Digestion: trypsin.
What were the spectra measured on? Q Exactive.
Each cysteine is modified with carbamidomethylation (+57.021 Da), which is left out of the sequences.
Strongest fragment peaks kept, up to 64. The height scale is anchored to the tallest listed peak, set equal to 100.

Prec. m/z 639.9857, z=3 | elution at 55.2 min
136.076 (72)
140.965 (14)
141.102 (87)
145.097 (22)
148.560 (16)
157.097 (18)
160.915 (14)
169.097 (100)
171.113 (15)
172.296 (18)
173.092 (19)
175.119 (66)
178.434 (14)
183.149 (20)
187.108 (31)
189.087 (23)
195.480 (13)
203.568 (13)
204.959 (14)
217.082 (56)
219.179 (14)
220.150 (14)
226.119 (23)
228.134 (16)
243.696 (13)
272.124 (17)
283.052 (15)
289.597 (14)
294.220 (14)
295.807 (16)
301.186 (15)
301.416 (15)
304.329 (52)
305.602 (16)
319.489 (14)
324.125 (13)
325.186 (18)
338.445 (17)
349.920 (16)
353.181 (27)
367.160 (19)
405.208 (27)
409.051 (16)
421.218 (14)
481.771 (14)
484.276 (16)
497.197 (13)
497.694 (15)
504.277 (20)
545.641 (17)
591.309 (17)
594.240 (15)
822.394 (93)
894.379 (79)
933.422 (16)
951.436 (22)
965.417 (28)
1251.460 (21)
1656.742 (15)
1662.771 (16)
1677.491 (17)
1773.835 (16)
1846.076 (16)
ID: EAAVVLPATDEGSSSVTER - 90%
Mods: none | Formula: C79H132N22O33 | Calculated monoisotopic mass: 1916.9327 Da | Backbone bonds with an ion: 7 of 18 | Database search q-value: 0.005 | Observed mass: 1916.935 Da
Ion assignments:
  822.394 y8
  175.119 y1
  353.181 b4-H2O
  405.208 y3
  951.436 y9
  504.277 y4
  173.092 a2
  272.124 b3
  591.309 y5
  933.422 y9-H2O